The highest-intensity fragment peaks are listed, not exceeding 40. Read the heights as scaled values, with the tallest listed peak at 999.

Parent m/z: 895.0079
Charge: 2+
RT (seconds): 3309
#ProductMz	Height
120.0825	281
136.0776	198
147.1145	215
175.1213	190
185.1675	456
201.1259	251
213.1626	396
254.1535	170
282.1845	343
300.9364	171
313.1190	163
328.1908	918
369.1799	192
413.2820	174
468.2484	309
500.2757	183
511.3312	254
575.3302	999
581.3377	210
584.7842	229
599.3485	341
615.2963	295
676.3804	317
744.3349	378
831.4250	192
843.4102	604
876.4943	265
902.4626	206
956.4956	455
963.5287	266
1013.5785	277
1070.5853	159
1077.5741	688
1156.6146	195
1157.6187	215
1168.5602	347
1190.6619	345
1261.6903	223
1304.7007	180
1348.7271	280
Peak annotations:
y1 +K: 147.11
y5: 575.33
y6 +T: 676.38
y8 +SL: 876.49
y9 +S: 963.53
y10 +N: 1077.57
y11 +I: 1190.66
y12 +A: 1261.69
y13 +S: 1348.73
b2 +IV: 213.16
b3 +D: 328.19
b6 +LSA: 599.35
y5-CH4SO: 511.33
y10-CH4SO: 1013.58
b6-H2O: 581.34
a2: 185.17
internal-LS: 201.13
Putative IDs:
1) IVDLSAINSSLTPAM[Oxidation]IK - 99%
Precursor error: +17.3 ppm
Explained intensity: 53%
Backbone bonds with an ion: 11 of 16
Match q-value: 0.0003
Protein match: Arginine--tRNA ligase (argS, A0A9Q3T0F8)
Residues: 284-300
Species: Leuconostoc gasicomitatum
Precursor neutral mass: 1788.001 Da
Order not fixed by the main ion series: I1-V2, S10-L11, P13-I16

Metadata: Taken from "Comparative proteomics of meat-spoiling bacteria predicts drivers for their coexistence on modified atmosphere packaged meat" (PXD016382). Sample conditions: material: bacterial cells; medium: meat simulation medium; time: exponential growth phase. Cleavage enzyme: trypsin. The fragmentation method was HCD, and the measurements were made on Q Exactive HF-X.